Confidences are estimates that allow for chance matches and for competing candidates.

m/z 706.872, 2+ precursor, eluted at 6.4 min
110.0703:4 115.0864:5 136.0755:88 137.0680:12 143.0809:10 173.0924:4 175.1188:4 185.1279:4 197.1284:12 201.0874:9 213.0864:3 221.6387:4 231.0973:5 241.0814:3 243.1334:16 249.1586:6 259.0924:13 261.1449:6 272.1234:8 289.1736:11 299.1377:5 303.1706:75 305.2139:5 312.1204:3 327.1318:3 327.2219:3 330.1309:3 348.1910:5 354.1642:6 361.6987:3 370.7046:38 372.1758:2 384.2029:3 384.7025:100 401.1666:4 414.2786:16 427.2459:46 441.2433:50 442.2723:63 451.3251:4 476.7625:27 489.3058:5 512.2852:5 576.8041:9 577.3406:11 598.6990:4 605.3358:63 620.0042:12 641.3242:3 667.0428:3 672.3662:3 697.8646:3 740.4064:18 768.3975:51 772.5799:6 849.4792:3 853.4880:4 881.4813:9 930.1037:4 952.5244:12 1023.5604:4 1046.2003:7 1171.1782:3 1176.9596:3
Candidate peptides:
#1 [TMTpro]-HYYIAAEEI, 0.99
Molecular formula: C60[13C]7H98N12[15N]2O19; Calculated mass: 1411.7308 Da; Share of listed intensity explained: 59%; Source protein: Ceruloplasmin (CP, P00450); Residues: 373-381; Species: Homo sapiens; Neutral mass: 1411.729 Da
Matched peaks:
mz,ion
261.1449,y2
442.2723,b1
605.3358,b2
768.3975,b3
881.4813,b4
441.2433,b4++
952.5244,b5
476.7625,b5++
1023.5604,b6
512.2852,b6++
576.8041,b7++
641.3242,b8++
243.1334,y2-H2O
372.1758,y3-H2O
414.2786,a1
577.3406,a2
740.4064,a3
853.4880,a4
697.8646,prec-H2O++
115.0864,int AA-CO
143.0809,int AA
173.0924,int AE-CO
185.1279,int IA
201.0874,int AE
231.0973,int EE-CO
241.0814,int EE-H2O
259.0924,int EE
272.1234,int AAE
299.1377,int YY-CO
312.1204,int AEE-H2O
327.1318,int YY
330.1309,int AEE
348.1910,int YIA
401.1666,int AAEE
110.0703,immonium H
136.0755,immonium Y
305.2139,intact tag

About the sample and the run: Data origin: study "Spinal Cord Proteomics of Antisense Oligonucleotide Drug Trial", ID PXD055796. Organism: Homo sapiens. Experimental condition: run type: fraction series; material: spinal cord tissue; extract: high-pH reversed-phase peptide fraction; fraction: 54. Digestion enzyme: trypsin. Fragmentation was carried out by HCD, with Orbitrap Astral as the instrument.